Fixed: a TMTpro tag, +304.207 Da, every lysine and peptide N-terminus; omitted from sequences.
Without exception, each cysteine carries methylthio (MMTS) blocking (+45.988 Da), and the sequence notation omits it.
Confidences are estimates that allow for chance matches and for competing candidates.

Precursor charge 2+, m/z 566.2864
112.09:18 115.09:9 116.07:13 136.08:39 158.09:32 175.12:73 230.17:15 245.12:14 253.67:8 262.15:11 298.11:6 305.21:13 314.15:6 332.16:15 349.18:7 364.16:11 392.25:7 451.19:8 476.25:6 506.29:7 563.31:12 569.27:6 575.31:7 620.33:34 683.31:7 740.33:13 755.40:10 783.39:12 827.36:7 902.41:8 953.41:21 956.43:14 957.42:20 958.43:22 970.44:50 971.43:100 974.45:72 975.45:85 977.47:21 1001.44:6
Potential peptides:
1. SGGGGYSSR (firm)
Modifications: only the fixed ones; Precursor error: -5.2 ppm; Explained intensity: 39%; Backbone bonds with an ion: 8 of 8; Protein's organism: Homo sapiens
Assignments: 175.12 y1 | 136.08 Imm-Y | 620.33 b5 | 158.09 y1-NH3 | 112.09 Imm-R-NH3 | 332.16 y3-NH3 | 245.12 y2-NH3 | 740.33 y8 | 305.21 whole tag | 563.31 b4 | 783.39 b6 | 262.15 y2 | 755.40 a6 | 392.25 b1 | 683.31 y7 | 349.18 y3 | 506.29 b3 | 569.27 y5

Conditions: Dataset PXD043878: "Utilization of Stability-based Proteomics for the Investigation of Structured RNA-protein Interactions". The sample was sourced from Homo sapiens. Conditions of this sample: strain: LNCaP; material: nuclear lysate. The peptides result from digestion with trypsin. Instrument and fragmentation method: Orbitrap Exploris 480, HCD.